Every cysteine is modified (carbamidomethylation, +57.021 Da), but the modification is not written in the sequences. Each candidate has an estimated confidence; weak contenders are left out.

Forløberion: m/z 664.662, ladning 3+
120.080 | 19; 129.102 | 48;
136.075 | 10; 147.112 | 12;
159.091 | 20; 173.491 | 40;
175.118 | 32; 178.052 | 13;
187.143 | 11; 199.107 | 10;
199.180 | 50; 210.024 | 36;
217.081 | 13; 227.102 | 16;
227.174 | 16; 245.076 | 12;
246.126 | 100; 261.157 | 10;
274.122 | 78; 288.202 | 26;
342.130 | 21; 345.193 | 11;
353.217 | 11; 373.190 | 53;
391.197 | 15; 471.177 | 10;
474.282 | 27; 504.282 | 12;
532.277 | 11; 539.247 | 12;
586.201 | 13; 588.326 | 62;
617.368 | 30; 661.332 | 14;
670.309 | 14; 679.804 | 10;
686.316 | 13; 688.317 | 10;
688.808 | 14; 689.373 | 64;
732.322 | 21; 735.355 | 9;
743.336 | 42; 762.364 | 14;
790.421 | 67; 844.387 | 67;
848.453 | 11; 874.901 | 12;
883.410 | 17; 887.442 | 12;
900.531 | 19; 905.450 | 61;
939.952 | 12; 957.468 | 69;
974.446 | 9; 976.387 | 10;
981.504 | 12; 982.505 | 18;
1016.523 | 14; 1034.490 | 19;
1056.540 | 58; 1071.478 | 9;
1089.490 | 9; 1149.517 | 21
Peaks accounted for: y(1) +R (175.118) | y(2) +L (288.202) | y(3) +W (474.282) | y(4) +N (588.326) | y(5) +T (689.373) | y(5)++ (345.193) | y(6) +T (790.421) | y(7) +D (905.450) | y(8) +E (1034.490) | y(9) +D (1149.517) | y(11)++ +PE (688.317) | y(14)++ +KDF (883.410) | y(15)++ +L (939.952) | b(2) +IL (227.174) | b(5) +KDF (617.368) | y(7)-H2O (887.442) | y(11)-NH3++ (679.804) | y(14)-NH3++ (874.901) | b(14)-NH3++ (844.387) | a(2) (199.180) | PE-CO internal (199.107) | DT internal (217.081) | PE internal (227.102) | ED internal (245.076) | PED internal (342.130) | KDF internal (391.197) | LKDF internal (504.282) | PEDED internal (586.201) | imm F (120.080) | imm W (159.091)
Ranked matches:
#1 ILKDFPEDEDTTNWLR	near certain
Modifications: none; Chemical formula: C89H134N22O30; Matched intensity: 48%; Cleavages seen: 12 of 15; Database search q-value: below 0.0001; From protein: Neutrophil cytosol factor 4 (Ncf4, P97369); Location: 226-241; Taxon: Mus musculus
Probable co-eluting peptide: CLVLTGFGGYDK, 2+, precursor 665.33. Ions: y(1) (147.112) | b(2) (274.122) | b(3) (373.190) | y(5) (539.247) | y(6) (686.316) | y(7) (743.336) | y(9) (957.468) | y(10) (1056.540)

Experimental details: The sample was sourced from Mus musculus. enzyme=trypsin. Which instrument and fragmentation? Orbitrap Fusion Lumos and HCD.